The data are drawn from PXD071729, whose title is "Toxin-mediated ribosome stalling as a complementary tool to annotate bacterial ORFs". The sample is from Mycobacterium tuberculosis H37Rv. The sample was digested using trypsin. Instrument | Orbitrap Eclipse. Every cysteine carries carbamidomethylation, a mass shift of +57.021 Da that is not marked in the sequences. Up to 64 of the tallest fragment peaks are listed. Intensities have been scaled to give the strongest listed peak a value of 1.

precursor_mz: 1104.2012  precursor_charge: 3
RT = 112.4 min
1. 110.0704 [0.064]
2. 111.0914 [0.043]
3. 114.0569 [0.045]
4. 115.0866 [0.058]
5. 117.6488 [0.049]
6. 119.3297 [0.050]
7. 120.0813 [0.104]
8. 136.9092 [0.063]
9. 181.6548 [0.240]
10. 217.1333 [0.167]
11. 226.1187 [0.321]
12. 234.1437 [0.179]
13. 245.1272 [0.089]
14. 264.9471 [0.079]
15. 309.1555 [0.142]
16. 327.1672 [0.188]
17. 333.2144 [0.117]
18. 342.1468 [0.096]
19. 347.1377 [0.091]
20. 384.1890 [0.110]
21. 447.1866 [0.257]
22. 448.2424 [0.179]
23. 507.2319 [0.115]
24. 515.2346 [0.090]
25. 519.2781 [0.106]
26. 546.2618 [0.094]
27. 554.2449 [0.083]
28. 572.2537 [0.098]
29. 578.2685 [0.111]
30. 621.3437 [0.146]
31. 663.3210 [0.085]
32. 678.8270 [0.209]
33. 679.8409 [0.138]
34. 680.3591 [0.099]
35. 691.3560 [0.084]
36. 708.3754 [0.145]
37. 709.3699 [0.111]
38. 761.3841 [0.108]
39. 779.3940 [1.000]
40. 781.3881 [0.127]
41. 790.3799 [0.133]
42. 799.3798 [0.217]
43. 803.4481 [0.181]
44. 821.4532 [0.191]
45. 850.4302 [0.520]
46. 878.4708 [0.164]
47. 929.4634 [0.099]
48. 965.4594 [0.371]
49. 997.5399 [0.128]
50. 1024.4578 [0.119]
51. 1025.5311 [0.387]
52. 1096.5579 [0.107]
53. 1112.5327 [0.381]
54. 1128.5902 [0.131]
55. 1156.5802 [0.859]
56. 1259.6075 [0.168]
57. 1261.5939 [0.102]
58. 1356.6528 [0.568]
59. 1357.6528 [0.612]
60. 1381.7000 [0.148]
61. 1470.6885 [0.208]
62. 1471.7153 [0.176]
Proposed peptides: {"LDGVVHSIGFMPQTGMGINPFFDAPYADVSK": "very high"}
Formula: C151H224N36O44S2; Precursor error: -0.6 ppm; Intensity explained: 75%; Measured neutral mass: 3309.582 Da; Residues the ladder does not order: L1-H6, P12-Q13, T14-I18, P25-Y26, S30-K31
Explained peaks: y7 779.3940 | b11 1156.5802 | y12+i 1357.6528 | y12 1356.6528 | y8 850.4302 | b10 1025.5311 | y10 1112.5327 | y9 965.4594 | int. PQ 226.1187 | int. DAPY 447.1866 | y12²⁺ 678.8270 | y13 1470.6885 | b8 821.4532 | int. PQT 327.1672 | b8-H2O 803.4481 | y4 448.2424 | y2 234.1437 | y11 1259.6075 | int. PF-CO 217.1333 | b9 878.4708 | b13 1381.7000 | b6 621.3437 | b7 708.3754 | int. PQT-H2O 309.1555 | a11 1128.5902 | y3 333.2144 | int. PQTG 384.1890 | y7-H2O 761.3841 | y5 519.2781 | imm F 120.0813 | int. PQTGMG 572.2537 | int. TGMG 347.1377 | int. PF 245.1272 | b13²⁺ 691.3560 | imm H 110.0704